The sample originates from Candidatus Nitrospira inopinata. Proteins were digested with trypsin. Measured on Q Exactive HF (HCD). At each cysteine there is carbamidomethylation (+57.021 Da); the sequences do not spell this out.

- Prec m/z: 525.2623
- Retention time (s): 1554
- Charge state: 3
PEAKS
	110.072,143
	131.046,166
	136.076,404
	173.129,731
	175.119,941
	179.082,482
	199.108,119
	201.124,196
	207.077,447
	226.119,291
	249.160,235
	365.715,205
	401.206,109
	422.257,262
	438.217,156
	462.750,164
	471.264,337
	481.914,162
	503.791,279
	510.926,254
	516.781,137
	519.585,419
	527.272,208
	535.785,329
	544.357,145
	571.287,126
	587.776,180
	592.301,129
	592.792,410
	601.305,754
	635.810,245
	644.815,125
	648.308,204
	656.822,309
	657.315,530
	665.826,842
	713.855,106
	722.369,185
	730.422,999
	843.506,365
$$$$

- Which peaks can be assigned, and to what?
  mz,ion
175.12,y1 +R
471.26,y7^2+
535.79,y8^2+ +E
601.31,y9^2+ +M
401.21,y9^3+
665.83,y10^2+ +E
722.37,y11^2+ +L
481.91,y11^3+
131.05,b1 +[Carbamyl]-S
462.75,y7-17^2+
527.27,y8-17^2+
592.30,y9-18^2+
592.79,y9-17^2+
656.82,y10-18^2+
657.32,y10-17^2+
713.86,y11-17^2+
226.12,b2-18
519.59,precursor-17^3+

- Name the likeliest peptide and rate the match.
  [Carbamyl]-SLEMEGRPWNRR [90%]